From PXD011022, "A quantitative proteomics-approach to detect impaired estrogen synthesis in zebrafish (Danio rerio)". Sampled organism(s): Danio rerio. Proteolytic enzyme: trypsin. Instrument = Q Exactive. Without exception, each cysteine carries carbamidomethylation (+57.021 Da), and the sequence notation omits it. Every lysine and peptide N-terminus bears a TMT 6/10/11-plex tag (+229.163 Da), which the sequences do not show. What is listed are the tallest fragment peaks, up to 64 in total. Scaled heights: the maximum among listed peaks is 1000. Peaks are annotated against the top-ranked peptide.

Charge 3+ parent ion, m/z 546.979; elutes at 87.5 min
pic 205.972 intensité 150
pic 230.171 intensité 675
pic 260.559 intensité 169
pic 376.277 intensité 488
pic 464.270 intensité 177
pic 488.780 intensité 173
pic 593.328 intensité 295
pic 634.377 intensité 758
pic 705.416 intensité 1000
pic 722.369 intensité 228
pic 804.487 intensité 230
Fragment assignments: [(376.277, "y1"), (593.328, "y3"), (722.369, "y4"), (464.270, "b2"), (634.377, "b4"), (705.416, "b5"), (804.487, "b6"), (230.171, "tag ion")]
Assignment: FSLGAVLEGCK 99%
PTMs: only the fixed ones
Calculated monoisotopic mass: 1637.9217 Da
Backbone bonds with an ion: 7 of 10
Protein: Collagen alpha-6(VI) chain isoform X1 (LOC100535278, A0AC58H351)
Protein's organism: Danio rerio
Measured neutral mass: 1637.915 Da